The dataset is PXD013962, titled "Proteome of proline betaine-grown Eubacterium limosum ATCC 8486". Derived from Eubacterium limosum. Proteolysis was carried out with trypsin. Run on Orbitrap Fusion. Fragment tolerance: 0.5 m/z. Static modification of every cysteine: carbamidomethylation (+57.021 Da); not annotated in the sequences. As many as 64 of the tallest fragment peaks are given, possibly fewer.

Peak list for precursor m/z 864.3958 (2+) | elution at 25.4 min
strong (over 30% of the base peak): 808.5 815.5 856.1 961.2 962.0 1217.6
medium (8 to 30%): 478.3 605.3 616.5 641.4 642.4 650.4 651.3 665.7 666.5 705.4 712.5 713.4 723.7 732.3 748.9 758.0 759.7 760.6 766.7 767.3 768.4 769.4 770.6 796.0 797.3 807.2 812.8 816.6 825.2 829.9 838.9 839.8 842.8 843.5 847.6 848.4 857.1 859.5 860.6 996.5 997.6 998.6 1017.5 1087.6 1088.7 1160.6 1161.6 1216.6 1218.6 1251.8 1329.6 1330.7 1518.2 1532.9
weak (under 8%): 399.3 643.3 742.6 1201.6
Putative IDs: {"VPSDIGYHFAYNCGK": "99%"}
PTMs: only the fixed ones | Molecular formula: C78H110N20O23S | Precursor mass error: -0.2 ppm | Observed mass: 1726.777 Da | Stretches of unproven order: V1-D4, G6-Y7, N12-K15
Peak identities: b4 (399.3), y4 (478.3), y5 (641.4), y5 isotope (642.4), y6 (712.5), b7 (732.3), y7 (859.5), y8 (996.5), b10 (1087.6), y10 (1216.6), y11 (1329.6), y11 isotope (1330.7)